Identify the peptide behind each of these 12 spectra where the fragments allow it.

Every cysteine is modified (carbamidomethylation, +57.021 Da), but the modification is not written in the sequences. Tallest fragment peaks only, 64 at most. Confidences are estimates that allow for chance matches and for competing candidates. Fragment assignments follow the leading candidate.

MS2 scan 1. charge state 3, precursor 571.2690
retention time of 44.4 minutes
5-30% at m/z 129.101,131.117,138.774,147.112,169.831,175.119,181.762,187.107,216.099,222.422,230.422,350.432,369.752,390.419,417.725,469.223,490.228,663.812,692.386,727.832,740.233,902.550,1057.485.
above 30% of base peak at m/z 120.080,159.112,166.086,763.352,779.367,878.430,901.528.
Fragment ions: no assignments
Putative peptide: no peptide assigned

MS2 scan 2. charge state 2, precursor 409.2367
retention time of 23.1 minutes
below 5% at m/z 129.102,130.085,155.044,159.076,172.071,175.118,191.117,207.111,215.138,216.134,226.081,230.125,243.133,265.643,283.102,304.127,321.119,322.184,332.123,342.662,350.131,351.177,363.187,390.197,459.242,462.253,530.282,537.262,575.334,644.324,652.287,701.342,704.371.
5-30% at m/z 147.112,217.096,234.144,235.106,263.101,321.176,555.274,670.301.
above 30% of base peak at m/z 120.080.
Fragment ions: 147.11 (y1 +K) | 363.19 (y3 +TD) | 462.25 (y4 +V) | 575.33 (y5 +I) | 704.37 (y6 +E) | 243.13 (b2 +LE) | 129.10 (y1-H2O) | 130.09 (y1-NH3) | 215.14 (a2)
Putative peptide: LEIVTDK [85%]
Intensity explained: 8%

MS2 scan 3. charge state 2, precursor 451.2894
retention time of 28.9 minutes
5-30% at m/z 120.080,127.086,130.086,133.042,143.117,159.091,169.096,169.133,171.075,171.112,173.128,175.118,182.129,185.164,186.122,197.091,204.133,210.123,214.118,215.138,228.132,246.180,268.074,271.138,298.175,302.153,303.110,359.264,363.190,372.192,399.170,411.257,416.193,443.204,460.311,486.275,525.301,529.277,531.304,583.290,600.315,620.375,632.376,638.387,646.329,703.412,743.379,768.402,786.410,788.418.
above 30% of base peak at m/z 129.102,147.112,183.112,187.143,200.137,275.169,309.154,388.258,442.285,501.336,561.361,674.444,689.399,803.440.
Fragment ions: 147.11 (y1 +K) | 246.18 (y2 +V) | 359.26 (y3 +I) | 460.31 (y4 +T) | 561.36 (y5 +T) | 674.44 (y6 +I) | 228.13 (b2 +QV) | 129.10 (y1-H2O) | 130.09 (y1-NH3) | 210.12 (b2-H2O) | 525.30 (b5-H2O) | 638.39 (b6-H2O) | 200.14 (a2) | 442.29 (parent-H2O^2)
Putative peptide: QVITTIVK [95%]
Intensity explained: 27%

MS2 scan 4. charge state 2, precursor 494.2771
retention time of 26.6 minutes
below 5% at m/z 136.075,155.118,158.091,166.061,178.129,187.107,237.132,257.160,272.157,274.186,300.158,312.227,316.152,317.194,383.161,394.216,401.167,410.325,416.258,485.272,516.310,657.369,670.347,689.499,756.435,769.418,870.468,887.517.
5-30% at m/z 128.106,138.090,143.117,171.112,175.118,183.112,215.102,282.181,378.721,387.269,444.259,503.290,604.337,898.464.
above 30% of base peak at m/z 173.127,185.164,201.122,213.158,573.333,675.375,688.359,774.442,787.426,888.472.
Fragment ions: no assignments
Putative peptide: no reliable match

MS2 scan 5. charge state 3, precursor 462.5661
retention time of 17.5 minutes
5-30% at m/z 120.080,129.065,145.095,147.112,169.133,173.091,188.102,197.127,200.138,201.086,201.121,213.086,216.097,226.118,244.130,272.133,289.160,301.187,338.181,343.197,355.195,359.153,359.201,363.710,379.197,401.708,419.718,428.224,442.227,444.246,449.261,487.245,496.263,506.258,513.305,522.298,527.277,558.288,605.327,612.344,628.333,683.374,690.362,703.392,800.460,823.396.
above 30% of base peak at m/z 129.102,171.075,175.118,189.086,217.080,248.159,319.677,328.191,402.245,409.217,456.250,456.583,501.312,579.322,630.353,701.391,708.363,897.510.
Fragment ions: no assignments
Putative peptide: none found

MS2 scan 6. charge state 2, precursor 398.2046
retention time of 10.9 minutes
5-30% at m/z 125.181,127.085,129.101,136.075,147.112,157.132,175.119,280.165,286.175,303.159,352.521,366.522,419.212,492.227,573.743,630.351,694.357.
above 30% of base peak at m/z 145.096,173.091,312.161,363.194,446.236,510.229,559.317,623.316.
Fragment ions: no assignments
Putative peptide: not identified

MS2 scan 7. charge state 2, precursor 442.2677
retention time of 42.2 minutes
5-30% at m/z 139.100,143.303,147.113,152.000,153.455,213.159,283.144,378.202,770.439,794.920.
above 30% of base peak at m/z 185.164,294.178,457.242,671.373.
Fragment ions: 147.11 (y1 +K) | 294.18 (y2 +F) | 457.24 (y3 +Y) | 671.37 (y5 +TL) | 770.44 (y6 +V) | 213.16 (b2 +IV) | 185.16 (a2) | 378.20 (internal TLY)
Putative peptide: IVTLYFK [90%]
Intensity explained: 84%

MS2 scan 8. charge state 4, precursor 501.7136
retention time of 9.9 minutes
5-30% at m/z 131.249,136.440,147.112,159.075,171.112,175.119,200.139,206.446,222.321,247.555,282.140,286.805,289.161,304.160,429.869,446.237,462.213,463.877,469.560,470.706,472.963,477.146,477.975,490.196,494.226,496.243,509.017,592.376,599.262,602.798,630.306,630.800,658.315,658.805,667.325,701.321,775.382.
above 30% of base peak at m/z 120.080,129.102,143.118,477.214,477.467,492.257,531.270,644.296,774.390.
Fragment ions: no assignments
Putative peptide: unknown

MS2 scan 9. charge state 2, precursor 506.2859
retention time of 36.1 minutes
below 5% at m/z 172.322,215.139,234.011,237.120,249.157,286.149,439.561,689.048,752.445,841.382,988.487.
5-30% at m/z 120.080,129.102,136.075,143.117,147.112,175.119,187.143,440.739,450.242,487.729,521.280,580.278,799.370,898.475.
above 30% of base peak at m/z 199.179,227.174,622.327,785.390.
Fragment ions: 175.12 (y1 +R) | 450.24 (y3 +FQ) | 521.28 (y4 +A) | 622.33 (y5 +T) | 785.39 (y6 +Y) | 898.48 (y7 +L) | 227.17 (b2 +IL) | 286.15 (y2-NH3) | 440.74 (y7-H2O^2) | 199.18 (a2) | 120.08 (imm F) | 136.08 (imm Y)
Putative peptide: ILYTAFQR [98%]
Intensity explained: 78%

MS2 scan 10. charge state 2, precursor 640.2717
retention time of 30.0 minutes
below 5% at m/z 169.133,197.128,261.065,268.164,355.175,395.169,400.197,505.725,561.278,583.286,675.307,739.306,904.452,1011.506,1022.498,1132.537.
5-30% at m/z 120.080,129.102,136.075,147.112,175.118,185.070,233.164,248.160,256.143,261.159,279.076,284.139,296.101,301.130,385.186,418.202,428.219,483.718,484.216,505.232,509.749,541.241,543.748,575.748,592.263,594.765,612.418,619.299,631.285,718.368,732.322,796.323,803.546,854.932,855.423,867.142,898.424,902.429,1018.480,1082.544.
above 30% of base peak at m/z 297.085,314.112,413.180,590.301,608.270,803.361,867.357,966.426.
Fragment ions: no assignments
Putative peptide: no confident match

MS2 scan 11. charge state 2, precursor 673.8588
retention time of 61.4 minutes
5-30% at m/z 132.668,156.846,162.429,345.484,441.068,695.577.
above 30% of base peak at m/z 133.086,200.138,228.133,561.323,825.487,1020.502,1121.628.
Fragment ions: 1020.50 (y8) | 228.13 (b2 +NL) | 200.14 (a2)
Putative peptide: NLVSEWWSVVK [60%]

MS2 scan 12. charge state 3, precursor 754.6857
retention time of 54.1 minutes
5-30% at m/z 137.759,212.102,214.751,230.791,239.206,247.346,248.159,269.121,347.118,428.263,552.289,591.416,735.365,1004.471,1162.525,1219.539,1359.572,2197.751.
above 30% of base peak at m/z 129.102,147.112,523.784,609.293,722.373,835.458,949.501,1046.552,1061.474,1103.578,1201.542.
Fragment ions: no assignments
Putative peptide: no confident match

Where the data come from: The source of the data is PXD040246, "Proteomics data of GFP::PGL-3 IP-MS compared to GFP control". The sample analysed here came from Caenorhabditis elegans. Sample conditions: material: embryos; treatment: heat stress (26 °C); extract: GFP-Trap immunoprecipitation. Digestion of the proteins employed trypsin. Recorded with HCD fragmentation (instrument: Orbitrap Exploris 480).